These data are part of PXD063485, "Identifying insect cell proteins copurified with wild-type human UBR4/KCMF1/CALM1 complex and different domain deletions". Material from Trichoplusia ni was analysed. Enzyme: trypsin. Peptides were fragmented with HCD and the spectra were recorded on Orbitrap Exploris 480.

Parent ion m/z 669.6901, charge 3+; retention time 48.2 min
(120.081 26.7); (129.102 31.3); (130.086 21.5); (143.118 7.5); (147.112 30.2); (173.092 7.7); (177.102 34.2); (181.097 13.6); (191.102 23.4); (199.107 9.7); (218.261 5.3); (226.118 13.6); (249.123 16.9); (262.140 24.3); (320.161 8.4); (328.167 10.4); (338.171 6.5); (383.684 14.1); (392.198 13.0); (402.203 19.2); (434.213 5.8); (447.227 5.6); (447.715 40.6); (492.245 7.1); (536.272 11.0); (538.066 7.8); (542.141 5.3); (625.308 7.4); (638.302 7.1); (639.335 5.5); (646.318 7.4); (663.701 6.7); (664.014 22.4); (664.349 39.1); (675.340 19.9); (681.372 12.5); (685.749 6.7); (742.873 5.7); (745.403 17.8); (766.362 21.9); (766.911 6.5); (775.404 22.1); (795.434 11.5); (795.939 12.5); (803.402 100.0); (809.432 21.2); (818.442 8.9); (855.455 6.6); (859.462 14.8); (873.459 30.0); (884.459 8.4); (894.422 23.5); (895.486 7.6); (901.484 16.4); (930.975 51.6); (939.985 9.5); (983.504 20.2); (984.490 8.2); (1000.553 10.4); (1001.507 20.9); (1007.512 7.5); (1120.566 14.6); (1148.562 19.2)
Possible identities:
1. [+57.0215]-FNRYQQLVVRQQQDK [0.70]
Neutral mass: 2006.048 Da
Interpreted peaks:
b14(2+)	930.975
b6(2+)	447.715
p-NH3(3+) iso1	664.349
a1	177.102
y1-H2O	129.102
y1	147.112
b13(2+)	873.459
F immonium	120.081
y2	262.140
b6	894.422
p-NH3(3+)	664.014
b5	766.362
y1-NH3	130.086
b12(2+)	809.432
b11(2+)	745.403
y7	901.484
b5(2+)	383.684
b10(2+)	681.372
y8	1000.553
y7-NH3	884.459
b7	1007.512
y5	646.318
b4	638.302
y12(2+)	766.911
internal NRY	434.213